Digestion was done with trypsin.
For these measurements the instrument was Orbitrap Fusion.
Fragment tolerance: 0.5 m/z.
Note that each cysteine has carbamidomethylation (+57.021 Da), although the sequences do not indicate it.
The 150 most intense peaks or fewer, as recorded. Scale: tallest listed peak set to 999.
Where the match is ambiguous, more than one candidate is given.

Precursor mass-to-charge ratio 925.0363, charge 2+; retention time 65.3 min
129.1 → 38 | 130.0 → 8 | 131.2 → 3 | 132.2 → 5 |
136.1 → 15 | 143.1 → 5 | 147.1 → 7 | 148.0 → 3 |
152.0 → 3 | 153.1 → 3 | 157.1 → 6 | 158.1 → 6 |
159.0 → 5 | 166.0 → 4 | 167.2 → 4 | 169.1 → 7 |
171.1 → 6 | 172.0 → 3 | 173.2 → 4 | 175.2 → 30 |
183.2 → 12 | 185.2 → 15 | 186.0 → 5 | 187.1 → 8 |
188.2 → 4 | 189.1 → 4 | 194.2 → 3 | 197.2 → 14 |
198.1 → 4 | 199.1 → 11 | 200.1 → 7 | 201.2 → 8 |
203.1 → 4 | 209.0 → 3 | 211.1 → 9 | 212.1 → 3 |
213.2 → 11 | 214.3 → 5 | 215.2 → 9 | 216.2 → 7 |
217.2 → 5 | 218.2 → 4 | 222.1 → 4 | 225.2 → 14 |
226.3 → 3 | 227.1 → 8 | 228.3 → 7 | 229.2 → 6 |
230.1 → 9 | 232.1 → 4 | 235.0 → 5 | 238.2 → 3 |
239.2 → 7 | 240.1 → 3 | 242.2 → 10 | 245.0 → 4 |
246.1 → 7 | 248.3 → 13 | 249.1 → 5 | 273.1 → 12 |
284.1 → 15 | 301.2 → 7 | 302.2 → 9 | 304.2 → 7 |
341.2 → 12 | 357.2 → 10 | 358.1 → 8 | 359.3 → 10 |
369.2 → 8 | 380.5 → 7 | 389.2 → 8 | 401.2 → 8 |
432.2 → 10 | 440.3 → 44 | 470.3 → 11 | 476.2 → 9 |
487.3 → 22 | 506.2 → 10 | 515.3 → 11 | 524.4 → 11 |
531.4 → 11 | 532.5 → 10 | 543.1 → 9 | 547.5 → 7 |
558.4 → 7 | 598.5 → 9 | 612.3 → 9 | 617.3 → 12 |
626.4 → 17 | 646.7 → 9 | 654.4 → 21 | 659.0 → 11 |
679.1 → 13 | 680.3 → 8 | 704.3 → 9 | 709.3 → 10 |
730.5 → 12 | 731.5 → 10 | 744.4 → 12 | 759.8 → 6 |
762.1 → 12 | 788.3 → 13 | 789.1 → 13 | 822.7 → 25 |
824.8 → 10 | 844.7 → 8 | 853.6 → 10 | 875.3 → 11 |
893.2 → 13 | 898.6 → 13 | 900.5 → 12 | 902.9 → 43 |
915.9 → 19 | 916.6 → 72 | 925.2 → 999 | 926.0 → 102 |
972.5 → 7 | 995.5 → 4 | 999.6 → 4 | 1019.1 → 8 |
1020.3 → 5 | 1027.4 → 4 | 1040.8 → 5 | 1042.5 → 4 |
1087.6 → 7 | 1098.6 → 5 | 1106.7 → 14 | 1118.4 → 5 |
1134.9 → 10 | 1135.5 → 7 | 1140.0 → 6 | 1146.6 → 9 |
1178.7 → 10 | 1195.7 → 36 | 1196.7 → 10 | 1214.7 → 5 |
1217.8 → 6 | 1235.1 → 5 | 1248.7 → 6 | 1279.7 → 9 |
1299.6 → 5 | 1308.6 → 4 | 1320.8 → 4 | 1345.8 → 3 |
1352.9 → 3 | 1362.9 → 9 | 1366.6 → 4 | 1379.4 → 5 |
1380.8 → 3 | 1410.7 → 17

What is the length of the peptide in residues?
Peptide length = 17 residues.

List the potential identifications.
1. RLVTAIPGPISQELQAR - very high, 99%

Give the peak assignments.
175.2 (y1+), 246.1 (y2+), 487.3 (y4+), 744.4 (y6+), 1098.6 (y10+), 1195.7 (y11+), 369.2 (b3+), 470.3 (b4+), 654.4 (b6+), 1362.9 (b13+), 157.1 (y1-H2O+), 158.1 (y1-NH3+), 357.2 (y3-NH3+), 524.4 (b5-NH3+), 1087.6 (b11-H2O+), 1345.8 (b13-NH3+), 129.1 (a1+), 242.2 (a2+), 341.2 (a3+), 626.4 (a6+), 1196.7 (y11+ 13C)

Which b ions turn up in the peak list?
b3, b4, b6 and b13.

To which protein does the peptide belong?
4-aminobutyrate aminotransferase (gabT, I7FWM6), residues 16 to 32.

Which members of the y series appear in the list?
y1, y2, y4, y6, y10 and y11.